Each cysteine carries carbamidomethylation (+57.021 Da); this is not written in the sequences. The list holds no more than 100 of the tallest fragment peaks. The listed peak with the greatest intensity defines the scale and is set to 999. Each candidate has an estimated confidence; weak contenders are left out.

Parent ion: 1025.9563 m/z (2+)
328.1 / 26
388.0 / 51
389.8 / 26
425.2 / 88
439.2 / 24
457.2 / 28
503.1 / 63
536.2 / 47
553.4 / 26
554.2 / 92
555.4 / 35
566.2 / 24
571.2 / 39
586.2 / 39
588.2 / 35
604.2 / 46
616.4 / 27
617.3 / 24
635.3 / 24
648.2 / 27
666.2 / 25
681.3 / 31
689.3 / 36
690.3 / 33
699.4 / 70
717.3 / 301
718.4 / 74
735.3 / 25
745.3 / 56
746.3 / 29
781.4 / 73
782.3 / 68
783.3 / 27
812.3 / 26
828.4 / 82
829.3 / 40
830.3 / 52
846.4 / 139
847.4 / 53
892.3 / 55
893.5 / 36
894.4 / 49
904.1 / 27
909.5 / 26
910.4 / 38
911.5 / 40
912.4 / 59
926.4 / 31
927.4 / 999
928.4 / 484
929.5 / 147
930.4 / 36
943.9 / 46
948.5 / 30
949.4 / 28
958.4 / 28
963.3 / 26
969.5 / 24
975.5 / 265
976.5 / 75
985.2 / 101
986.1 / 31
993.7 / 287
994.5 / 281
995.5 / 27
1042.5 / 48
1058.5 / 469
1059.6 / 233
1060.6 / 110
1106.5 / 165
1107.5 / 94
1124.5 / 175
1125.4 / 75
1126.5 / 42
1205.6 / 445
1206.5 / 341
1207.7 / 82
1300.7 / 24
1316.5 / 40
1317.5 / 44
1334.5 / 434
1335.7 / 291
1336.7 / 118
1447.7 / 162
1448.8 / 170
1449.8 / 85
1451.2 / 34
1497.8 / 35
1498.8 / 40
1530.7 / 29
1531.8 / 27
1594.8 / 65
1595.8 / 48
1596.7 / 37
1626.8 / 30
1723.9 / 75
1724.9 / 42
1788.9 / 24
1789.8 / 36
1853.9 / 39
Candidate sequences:
#1 TPEEM[+15.9949]LEFMPIYEYDK (0.99)
Mods: oxidation on M5 | Backbone bonds with an ion: 11 of 15 | Precursor neutral mass: 2049.898 Da
Fragment annotation: 328.1 -> b3 | 425.2 -> y3 | 439.2 -> b4-H2O | 457.2 -> b4 | 536.2 -> y4-H2O | 554.2 -> y4 | 555.4 -> y4 13C | 586.2 -> b5-H2O | 604.2 -> b5 | 689.3 -> a6 | 717.3 -> y5 or b6 | 812.3 -> y6-H2O | 828.4 -> b7-H2O | 830.3 -> y6 | 846.4 -> b7 | 847.4 -> b7 13C | 909.5 -> y7-H2O | 910.4 -> y7-NH3 | 927.4 -> y7 | 928.4 -> y7 13C | 975.5 -> y15++ or b8-H2O | 1058.5 -> y8 | 1059.6 -> y8 13C | 1106.5 -> b9-H2O | 1107.5 -> b9-H2O 13C | 1124.5 -> b9 | 1125.4 -> b9 13C | 1205.6 -> y9 | 1206.5 -> y9 13C | 1334.5 -> y10 | 1335.7 -> y10 13C | 1447.7 -> y11 | 1448.8 -> y11 13C | 1594.8 -> y12 | 1595.8 -> y12 13C | 1626.8 -> b13 | 1789.8 -> b14

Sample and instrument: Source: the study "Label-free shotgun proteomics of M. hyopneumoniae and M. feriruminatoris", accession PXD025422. Species in the dataset: Mesomycoplasma hyopneumoniae 232 and Mycoplasma feriruminatoris. Sample details: strain: 232; material: cells; medium: Hayflick medium without glucose with 0.5% sodium pyruvate; time: 48 h growth. The sample was digested using trypsin. Run on LTQ Orbitrap Velos, fragmented with CID. Fragments were measured at unit resolution, so match them within 0.5 m/z.